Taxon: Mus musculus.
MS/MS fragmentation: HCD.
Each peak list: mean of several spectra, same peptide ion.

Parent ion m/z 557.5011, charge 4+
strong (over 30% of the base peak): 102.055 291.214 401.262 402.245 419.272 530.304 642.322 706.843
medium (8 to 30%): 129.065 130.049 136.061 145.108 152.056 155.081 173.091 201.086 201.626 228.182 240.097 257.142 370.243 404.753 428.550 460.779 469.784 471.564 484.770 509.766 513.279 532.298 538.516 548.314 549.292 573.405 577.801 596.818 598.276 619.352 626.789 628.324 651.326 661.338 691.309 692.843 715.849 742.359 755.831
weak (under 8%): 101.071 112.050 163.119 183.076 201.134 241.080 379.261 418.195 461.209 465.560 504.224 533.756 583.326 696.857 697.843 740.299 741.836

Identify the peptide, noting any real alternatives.
[+144.1021]-RK[+144.1021]PS[+79.9663]C[+57.0215]S[+79.9663]EGEEAEQK[+144.1021] [near certain, 99%]

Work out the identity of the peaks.
101.071 imm Q
102.055 imm E
145.108 whole tag
173.091 int EA-CO
183.076 int EA-H2O
201.086 int EA
201.626 y2-NH3++
291.214 y1+
370.243 b4-H3PO4++
401.262 y2-H2O+
402.245 y2-NH3+
419.272 y2+
530.304 y3-H2O+
533.756 b6-H3PO4++
548.314 y3+
573.405 b2+
598.276 b7-H3PO4++
619.352 y4+
626.789 b8-H3PO4++
691.309 b9-H3PO4++
740.299 b9++
755.831 b10-H3PO4++

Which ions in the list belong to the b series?
b2 and b9.

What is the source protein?
DNA repair protein complementing XP-C cells homolog (Xpc, P51612), residues 392 to 405.

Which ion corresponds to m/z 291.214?
m/z 291.214 corresponds to y1+, i.e. the last residue (K), charge 1+.

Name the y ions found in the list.
y1, y2, y3 and y4.